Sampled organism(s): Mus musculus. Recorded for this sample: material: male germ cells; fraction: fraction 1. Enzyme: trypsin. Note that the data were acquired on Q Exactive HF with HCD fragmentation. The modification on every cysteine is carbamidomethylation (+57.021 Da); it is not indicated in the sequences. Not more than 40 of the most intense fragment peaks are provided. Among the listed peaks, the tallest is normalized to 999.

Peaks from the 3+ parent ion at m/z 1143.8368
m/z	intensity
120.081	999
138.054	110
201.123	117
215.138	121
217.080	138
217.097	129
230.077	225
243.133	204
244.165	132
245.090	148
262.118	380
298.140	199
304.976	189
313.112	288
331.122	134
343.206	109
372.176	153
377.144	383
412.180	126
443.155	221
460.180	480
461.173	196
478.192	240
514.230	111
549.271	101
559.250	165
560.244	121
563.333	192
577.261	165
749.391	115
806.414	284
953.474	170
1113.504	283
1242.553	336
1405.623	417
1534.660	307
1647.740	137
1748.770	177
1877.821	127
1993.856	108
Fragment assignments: y2 244.17; y4 563.33; y6 749.39; y7 806.41; y8 953.47; y9 1113.50; y10 1242.55; y11 1405.62; y12 1534.66; y13 1647.74; y14 1748.77; y15 1877.82; b2 262.12; b3 377.14; b4 478.19; b5 577.26; b2-NH3 245.09; b4-H2O 460.18; b5-H2O 559.25; int. TV 201.12; int. TL 215.14; int. DT 217.08; int. ND 230.08; int. IE 243.13; int. NDT-H2O 313.11; int. NDT 331.12; int. IEE 372.18; Imm-F 120.08
Call: FNDTVIEEFDLNDETLEYECFGGEYRPK
Match confidence: 99%
Modifications: only the fixed ones
Chemical formula: C152H217N35O54S
Mass error: -4.2 ppm
Intensity explained: 80%
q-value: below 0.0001
From protein: Ubiquitin carboxyl-terminal hydrolase 24 (Usp24, B1AY13)
Measured neutral mass: 3428.489 Da
Stretches of unproven order: F1-N2, I6-D13, G23-E24, Y25-R26, P27-K28